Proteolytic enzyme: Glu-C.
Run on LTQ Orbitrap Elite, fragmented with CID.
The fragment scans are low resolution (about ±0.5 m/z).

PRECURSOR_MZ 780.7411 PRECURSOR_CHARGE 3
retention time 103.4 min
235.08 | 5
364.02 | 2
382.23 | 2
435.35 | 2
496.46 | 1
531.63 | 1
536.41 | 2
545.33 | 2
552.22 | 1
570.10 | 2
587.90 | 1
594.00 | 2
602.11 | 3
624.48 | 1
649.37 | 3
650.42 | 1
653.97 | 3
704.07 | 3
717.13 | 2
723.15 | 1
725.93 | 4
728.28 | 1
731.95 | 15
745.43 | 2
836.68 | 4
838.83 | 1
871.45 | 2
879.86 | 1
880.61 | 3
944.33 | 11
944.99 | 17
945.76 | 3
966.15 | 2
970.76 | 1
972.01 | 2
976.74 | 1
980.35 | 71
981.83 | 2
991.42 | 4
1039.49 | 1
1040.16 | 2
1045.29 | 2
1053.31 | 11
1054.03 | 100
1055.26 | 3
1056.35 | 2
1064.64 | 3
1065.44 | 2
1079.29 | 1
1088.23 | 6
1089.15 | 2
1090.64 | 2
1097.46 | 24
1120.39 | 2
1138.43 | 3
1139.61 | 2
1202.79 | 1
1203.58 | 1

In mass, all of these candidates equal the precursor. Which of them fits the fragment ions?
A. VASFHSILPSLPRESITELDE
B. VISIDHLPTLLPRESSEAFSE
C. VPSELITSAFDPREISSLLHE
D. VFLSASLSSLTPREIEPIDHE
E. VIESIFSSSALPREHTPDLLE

Option: B; peptide: VISIDHLPTLLPRESSEAFSE.

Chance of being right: 99%
Identified fragments: y2 at 235.08, y3 at 382.23, y10 at 1138.43, y10²⁺ at 570.10, y19²⁺ at 1064.64, b11²⁺ at 602.11, b15²⁺ at 836.68, b17²⁺ at 944.99, b18²⁺ at 980.35, b19²⁺ at 1054.03, b20²⁺ at 1097.46, b20³⁺ at 731.95, b10-H2O²⁺ at 536.41, b20-H2O²⁺ at 1088.23, y10 13C at 1139.61